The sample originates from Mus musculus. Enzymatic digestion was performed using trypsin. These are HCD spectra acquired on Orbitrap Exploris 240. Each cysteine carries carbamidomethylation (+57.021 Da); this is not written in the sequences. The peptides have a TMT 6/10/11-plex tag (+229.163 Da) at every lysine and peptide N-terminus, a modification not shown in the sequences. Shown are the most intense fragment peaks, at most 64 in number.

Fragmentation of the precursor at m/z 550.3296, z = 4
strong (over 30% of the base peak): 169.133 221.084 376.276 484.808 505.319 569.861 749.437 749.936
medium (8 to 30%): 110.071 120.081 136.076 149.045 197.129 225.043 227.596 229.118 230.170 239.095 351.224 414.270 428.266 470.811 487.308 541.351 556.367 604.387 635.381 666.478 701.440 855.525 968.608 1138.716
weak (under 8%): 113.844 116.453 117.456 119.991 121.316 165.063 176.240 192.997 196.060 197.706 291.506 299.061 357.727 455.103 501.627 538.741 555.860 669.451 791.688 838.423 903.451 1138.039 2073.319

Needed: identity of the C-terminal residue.
Lysine, symbol K.

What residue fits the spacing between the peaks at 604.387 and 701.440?
The residue mass of proline (P) is 97.053, which matches the gap of 97.053.

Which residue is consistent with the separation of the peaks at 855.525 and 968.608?
The step is 113.083; leucine or isoleucine (L/I) has residue mass 113.084 and matches it.

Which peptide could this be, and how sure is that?
1. GRDLAILLGMLDPVEK [99%]

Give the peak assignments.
[(169.133, "internal-PV-CO"), (197.129, "internal-PV"), (229.118, "internal-DL"), (230.170, "intact tag"), (351.224, "y4 2+"), (376.276, "y1"), (428.266, "b6 2+"), (484.808, "b7 2+"), (487.308, "y2-H2O"), (505.319, "y2"), (541.351, "b8 2+"), (569.861, "b9 2+"), (604.387, "y3"), (635.381, "b10 2+"), (701.440, "y4"), (749.437, "b12 2+"), (749.936, "b12 2+ M+1"), (855.525, "b6"), (968.608, "b7"), (1138.716, "b9")]

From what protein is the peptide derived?
Peroxiredoxin-6 (Prdx6, O08709), residues 107 to 122.

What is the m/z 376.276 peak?
The ion at m/z 376.276 is y1, corresponding to the last residue (K), charge 1+.

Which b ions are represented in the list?
b6, b7, b8, b9, b10 and b12.